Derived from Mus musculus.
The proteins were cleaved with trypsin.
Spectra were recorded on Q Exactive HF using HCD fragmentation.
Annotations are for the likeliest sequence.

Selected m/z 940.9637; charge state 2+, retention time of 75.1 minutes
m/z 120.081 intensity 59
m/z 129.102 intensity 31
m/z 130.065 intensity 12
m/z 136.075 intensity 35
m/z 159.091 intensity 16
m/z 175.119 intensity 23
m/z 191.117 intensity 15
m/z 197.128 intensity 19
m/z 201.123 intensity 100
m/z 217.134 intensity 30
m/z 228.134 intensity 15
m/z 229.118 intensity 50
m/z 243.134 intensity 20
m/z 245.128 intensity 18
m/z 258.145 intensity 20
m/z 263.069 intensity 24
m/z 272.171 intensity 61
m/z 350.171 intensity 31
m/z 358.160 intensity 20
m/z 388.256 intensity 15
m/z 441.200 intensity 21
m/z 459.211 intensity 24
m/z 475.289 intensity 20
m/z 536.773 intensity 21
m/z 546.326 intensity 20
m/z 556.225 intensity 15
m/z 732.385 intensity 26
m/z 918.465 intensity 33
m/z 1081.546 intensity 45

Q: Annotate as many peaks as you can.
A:
388.26  y3
475.29  y4
546.33  y5
732.39  y7
918.47  y8
1081.55  y9
229.12  b2
358.16  b3
459.21  b4
129.10  y1-H2O
258.15  y2-NH3
441.20  b4-H2O
556.23  b5-H2O
201.12  a2
243.13  internal LE
136.08  Imm-Y
159.09  Imm-W

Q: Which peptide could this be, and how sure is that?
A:
1. DLETDLLYWADASLQK | 99%

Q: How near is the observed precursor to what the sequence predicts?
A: The calculated m/z is 940.9675, so the error is -4.0 ppm.

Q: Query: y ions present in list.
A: y3, y4, y5, y7, y8 and y9.

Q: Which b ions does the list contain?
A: b2, b3 and b4.

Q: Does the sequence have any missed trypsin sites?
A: None present.